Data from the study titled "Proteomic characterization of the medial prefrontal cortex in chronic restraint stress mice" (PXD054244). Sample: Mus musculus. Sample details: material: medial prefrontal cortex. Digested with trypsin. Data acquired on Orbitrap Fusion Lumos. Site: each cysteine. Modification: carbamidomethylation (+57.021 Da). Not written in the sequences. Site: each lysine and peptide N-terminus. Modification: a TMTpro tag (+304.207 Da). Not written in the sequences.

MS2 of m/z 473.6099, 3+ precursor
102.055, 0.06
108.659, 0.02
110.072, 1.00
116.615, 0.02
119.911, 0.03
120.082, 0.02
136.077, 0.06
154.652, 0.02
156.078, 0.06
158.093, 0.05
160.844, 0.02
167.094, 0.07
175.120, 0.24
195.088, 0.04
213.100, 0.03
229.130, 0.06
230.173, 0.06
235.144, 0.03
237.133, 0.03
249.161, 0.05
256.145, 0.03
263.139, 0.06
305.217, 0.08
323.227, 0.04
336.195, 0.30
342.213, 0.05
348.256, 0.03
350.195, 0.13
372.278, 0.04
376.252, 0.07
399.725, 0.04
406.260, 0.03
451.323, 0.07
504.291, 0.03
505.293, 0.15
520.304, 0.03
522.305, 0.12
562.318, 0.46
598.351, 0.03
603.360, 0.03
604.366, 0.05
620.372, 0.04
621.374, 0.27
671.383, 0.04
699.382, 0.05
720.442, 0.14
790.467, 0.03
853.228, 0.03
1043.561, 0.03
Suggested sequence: AEGHVVYLAR
Reliability: secure, 99%
Chemical formula: C58[13C]7H104N16[15N]2O17
Monoisotopic mass: 1417.8002 Da
Mass error: +5.4 ppm
Share of listed intensity explained: 75%
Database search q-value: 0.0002
Source protein: Serine/threonine-protein kinase Nek1 (Nek1, P51954)
Protein's organism: Mus musculus
Annotated peaks: 110.072 H immonium | 562.318 b3+ | 621.374 y5+ | 175.120 y1+ | 505.293 b2+ | 720.442 y6+ | 350.195 b4++ | 522.305 y4+ | 305.217 cleaved tag | 167.094 int GH-CO | 376.252 b1+ | 229.130 y2-NH3+ | 136.077 Y immonium | 263.139 int VY | 102.055 E immonium | 699.382 b4+ | 342.213 y3-NH3+ | 158.093 y1-NH3+ | 195.088 int GH | 399.725 b5++ | 671.383 a4+ | 504.291 y4-H2O+ | 348.256 a1+ | 235.144 int VY-CO | 1043.561 y9+